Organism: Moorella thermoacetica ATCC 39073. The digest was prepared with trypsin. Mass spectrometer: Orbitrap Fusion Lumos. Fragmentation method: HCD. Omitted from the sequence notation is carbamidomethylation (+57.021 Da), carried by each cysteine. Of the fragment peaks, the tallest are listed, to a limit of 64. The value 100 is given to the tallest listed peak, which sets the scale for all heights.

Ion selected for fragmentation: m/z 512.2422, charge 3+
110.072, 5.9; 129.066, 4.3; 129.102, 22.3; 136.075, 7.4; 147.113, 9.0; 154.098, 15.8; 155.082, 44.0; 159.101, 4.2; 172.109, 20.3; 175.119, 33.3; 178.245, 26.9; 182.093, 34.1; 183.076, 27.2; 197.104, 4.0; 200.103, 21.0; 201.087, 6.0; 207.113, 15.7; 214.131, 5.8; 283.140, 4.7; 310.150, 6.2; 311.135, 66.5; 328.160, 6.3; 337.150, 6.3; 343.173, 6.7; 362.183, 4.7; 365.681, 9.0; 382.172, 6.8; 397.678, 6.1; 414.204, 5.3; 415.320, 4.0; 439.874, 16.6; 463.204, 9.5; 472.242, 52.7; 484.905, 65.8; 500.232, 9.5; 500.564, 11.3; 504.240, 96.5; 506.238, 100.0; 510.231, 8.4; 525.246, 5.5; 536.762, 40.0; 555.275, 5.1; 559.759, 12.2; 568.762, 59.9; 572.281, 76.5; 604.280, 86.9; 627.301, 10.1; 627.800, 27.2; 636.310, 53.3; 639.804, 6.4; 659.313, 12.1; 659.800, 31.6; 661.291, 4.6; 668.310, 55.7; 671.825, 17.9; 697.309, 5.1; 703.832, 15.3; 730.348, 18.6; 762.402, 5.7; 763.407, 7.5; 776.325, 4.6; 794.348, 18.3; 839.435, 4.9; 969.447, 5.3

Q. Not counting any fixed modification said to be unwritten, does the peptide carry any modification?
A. Yes, record oxidation on M10.

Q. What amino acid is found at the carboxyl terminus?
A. R (arginine).

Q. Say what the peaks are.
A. y1 (175.12) | y6 (794.35) | y6^2 (397.68) | y8^2 (504.24) | y9^2 (568.76) | y10^2 (604.28) | y11^2 (668.31) | y12^2 (703.83) | b2 (200.10) | b3 (328.16) | y6-64 (730.35) | y6-64^2 (365.68) | y8-64^2 (472.24) | y9-64^2 (536.76) | y9-18^2 (559.76) | y10-64^2 (572.28) | y11-64^2 (636.31) | y11-17^2 (659.80) | y12-64^2 (671.83) | b2-18 (182.09) | b2-17 (183.08) | b3-18 (310.15) | b3-17 (311.14) | b4-17 (382.17) | b5-18 (510.23) | b7-18^2 (362.18) | a2 (172.11) | precursor-18^3 (506.24) | int AE (201.09) | int GR (214.13) | int EGR (343.17) | imm(Y) (136.08)

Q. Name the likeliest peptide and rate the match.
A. QAQAEGRPPM[Oxidation]YDR [0.99]

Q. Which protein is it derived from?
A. Glutamate--tRNA ligase (gltX, Q2RJE3), residues 120 to 132; it is shared, with other genes numbering 1.

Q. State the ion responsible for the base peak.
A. The ion at m/z 506.238 is precursor-18^3, corresponding to the whole peptide after loss of water.

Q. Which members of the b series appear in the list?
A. b2 and b3.

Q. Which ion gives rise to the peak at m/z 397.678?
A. The peak at m/z 397.678 is y6^2: the last 6 residues (PPMYDR), charge 2+.